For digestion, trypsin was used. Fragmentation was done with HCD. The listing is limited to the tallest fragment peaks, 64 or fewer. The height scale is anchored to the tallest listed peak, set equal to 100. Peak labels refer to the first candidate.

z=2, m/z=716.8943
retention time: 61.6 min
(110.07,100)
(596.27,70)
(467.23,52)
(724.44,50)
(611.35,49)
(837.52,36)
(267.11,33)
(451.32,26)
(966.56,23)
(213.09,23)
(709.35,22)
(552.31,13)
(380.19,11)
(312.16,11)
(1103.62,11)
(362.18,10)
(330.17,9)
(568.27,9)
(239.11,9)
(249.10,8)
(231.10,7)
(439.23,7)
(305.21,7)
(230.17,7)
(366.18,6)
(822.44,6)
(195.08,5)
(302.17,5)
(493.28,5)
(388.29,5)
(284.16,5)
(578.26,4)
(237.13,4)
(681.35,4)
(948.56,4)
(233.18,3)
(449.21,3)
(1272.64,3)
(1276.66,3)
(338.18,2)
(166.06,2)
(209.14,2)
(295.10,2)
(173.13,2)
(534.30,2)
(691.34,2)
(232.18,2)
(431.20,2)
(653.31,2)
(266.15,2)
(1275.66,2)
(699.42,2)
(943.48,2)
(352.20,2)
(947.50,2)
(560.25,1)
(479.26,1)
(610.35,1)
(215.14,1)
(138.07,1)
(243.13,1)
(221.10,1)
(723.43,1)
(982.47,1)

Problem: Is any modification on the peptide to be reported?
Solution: Affirmative: acetylation on the N-terminus, carbamidomethylation on C8 and a TMTpro tag on K9.

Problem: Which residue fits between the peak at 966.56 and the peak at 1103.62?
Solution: The gap is 137.06, which matches histidine (H), residue mass 137.06.

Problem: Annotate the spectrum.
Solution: 451.32 [y1 +K[+304.2071]], 611.35 [y2 +C[+57.0215]], 724.44 [y3 +L], 837.52 [y4 +I], 966.56 [y5 +E], 1103.62 [y6 +H], 552.31 [y6++], 231.10 [b2 +[+42.0106]-ST], 330.17 [b3 +V], 467.23 [b4 +H], 596.27 [b5 +E], 709.35 [b6 +I], 822.44 [b7 +L], 982.47 [b8 +C[+57.0215]], 213.09 [b2-H2O], 312.16 [b3-H2O], 449.21 [b4-H2O], 578.26 [b5-H2O], 691.34 [b6-H2O], 302.17 [a3], 439.23 [a4], 568.27 [a5], 681.35 [a6], 209.14 [int VH-CO], 215.14 [int EI-CO], 237.13 [int VH], 239.11 [int HE-CO], 243.13 [int EI], 249.10 [int HE-H2O], 267.11 [int HE], 338.18 [int TVH], 362.18 [int HEI-H2O], 366.18 [int VHE], 380.19 [int HEI], 479.26 [int VHEI], 493.28 [int HEIL], 110.07 [Imm-H], 305.21 [tag ion]

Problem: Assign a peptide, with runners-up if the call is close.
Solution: [+42.0106]-STVHEILC[+57.0215]K[+304.2071]
Posterior probability: 0.99

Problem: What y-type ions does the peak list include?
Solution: y1, y2, y3, y4, y5 and y6.

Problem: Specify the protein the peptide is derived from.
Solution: Annexin A2 (ANXA2, P07355, Homo sapiens), residues 2 to 10; the same sequence is also encoded elsewhere (other genes: 1).

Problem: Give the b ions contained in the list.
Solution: b2, b3, b4, b5, b6, b7 and b8.